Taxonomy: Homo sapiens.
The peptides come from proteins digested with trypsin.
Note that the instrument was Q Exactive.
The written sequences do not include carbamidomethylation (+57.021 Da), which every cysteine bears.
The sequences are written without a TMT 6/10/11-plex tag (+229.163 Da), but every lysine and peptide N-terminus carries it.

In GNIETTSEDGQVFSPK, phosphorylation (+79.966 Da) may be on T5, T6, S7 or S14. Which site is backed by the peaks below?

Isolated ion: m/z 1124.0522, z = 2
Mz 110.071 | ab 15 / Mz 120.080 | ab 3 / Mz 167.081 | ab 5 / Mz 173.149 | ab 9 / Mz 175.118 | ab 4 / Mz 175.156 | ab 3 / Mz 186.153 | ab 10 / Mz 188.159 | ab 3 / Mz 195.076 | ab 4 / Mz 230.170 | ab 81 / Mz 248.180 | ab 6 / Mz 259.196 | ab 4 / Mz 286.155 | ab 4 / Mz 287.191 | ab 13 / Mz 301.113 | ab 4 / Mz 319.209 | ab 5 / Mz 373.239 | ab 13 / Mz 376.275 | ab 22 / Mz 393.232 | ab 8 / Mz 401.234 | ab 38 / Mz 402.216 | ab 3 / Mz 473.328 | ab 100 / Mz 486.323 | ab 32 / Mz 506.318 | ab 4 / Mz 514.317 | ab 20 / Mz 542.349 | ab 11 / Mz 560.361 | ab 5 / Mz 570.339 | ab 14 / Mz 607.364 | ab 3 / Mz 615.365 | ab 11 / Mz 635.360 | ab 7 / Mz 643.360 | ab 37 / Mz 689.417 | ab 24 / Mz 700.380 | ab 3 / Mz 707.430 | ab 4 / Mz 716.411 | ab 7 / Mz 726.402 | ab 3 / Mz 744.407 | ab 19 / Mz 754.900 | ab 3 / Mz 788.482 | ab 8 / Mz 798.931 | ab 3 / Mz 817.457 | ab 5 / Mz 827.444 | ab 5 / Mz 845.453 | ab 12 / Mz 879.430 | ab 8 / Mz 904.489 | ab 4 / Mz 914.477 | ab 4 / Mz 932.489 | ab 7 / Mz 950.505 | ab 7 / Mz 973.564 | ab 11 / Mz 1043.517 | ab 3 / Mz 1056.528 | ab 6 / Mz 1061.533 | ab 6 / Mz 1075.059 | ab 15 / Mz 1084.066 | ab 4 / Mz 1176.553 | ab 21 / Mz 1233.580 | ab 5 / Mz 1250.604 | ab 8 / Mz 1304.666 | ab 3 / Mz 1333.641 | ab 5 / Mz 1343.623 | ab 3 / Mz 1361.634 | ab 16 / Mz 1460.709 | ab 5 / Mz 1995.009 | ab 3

Evidence: b7 at 932.489, b9 at 1176.553 and b11 at 1361.634. Fits S14. Does not fit S7. When tested against b6 at 845.453, b9 at 1176.553 and b11 at 1361.634, the placement at S14 holds and the placement at T6 does not. Supporting ion data: b5 at 744.407, b9 at 1176.553 and b11 at 1361.634. Fit: S14, not T5. With the modification at S14, the peptide reads GNIETTSEDGQVFS[Phospho]PK.

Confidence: 0.99
Ion assignments: 376.275 y1 | 473.328 y2 | 287.191 b1 | 401.234 b2 | 514.317 b3 | 643.360 b4 | 744.407 b5 | 845.453 b6 | 932.489 b7 | 1061.533 b8 | 1176.553 b9 | 1233.580 b10 | 1361.634 b11 | 1460.709 b12 | 542.349 y3-H3PO4 | 689.417 y4-H3PO4 | 788.482 y5-H3PO4 | 973.564 y7-H3PO4 | 1304.666 y10-H3PO4 | 726.402 b5-H2O | 827.444 b6-H2O | 914.477 b7-H2O | 1043.517 b8-H2O | 1343.623 b11-H2O | 259.196 a1 | 373.239 a2 | 486.323 a3 | 615.365 a4 | 716.411 a5 | 817.457 a6 | 904.489 a7 | 1333.641 a11 | 1075.059 p-H3PO4++ | 301.113 DGQ internal | 120.080 immonium F | 230.170 cleaved tag